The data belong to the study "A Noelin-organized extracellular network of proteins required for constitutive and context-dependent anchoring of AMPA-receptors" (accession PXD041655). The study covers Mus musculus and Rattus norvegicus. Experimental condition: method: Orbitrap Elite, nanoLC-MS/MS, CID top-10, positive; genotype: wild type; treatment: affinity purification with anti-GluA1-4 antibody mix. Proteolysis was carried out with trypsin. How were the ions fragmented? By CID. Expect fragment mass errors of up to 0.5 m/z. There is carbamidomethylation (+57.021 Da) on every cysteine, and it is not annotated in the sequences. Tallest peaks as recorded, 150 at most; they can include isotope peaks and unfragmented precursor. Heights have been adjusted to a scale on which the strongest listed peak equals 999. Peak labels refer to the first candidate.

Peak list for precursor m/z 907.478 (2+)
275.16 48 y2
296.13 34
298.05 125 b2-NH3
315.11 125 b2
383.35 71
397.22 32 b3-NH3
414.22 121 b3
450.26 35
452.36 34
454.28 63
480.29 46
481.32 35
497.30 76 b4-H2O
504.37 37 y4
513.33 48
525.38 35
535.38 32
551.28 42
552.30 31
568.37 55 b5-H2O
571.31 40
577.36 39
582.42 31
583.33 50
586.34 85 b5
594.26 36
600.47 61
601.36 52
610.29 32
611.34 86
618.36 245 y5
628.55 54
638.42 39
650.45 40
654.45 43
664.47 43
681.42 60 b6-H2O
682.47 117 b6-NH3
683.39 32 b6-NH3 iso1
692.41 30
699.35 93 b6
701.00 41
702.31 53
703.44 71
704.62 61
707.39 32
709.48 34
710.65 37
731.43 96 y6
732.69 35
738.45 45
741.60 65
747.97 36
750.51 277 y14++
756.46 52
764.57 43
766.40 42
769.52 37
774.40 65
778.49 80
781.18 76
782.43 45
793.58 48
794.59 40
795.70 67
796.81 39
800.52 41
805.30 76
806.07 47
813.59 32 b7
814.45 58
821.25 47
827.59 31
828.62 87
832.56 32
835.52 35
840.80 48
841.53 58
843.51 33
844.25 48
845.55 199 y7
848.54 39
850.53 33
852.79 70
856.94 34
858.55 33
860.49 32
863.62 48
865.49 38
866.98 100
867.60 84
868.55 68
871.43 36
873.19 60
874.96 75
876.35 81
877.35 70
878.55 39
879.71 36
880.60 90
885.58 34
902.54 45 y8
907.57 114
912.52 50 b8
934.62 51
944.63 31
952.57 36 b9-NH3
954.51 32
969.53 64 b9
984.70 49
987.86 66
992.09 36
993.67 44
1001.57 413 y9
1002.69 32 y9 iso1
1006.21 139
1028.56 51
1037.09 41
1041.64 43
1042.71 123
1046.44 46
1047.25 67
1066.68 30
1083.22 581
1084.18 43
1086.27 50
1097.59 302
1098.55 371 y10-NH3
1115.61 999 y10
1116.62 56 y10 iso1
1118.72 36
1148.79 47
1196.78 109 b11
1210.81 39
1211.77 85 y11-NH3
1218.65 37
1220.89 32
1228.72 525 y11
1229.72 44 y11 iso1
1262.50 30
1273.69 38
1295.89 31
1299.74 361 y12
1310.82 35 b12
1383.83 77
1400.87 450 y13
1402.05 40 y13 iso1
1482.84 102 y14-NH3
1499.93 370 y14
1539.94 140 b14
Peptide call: WQVTAINVGNINNDKK
P(correct): 99%
Formula: C79H128N24O25; Theoretical neutral mass: 1812.9482 Da; Intensity explained: 49%; Backbone bonds with an ion: 12 of 15; Measured neutral mass: 1812.941 Da